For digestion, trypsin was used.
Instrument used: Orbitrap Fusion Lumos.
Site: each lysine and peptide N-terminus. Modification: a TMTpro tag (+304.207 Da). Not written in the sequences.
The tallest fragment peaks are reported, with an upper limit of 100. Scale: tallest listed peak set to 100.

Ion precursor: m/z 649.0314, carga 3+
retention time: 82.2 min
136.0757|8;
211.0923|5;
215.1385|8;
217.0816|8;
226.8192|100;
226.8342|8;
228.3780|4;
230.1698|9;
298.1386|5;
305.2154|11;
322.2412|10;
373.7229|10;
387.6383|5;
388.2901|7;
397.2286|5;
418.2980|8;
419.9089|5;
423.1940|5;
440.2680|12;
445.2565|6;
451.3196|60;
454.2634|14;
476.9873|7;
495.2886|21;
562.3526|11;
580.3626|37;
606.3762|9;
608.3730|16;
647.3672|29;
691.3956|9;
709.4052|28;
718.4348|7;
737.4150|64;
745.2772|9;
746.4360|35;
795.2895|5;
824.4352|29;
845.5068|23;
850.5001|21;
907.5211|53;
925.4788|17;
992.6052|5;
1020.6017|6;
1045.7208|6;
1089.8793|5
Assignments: internal LT (215.1385); internal TD (217.0816); tag ion (305.2154); y1 (451.3196); b1 (495.2886); y2-H2O (562.3526); y2 (580.3626); b2 (608.3730); y3-H2O (691.3956); y3 (709.4052); b3 (737.4150); y4 (824.4352); b4 (850.5001); b5 (907.5211); y5 (925.4788); a6 (992.6052); b6 (1020.6017)
Ranked matches:
1. W(kyn)LELGLTDEEK 90%
Modifications: oxidation to kynurenine on W1
Error: +1.2 ppm
Cleavages seen: 10 of 10
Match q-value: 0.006
Residues the ladder does not order: none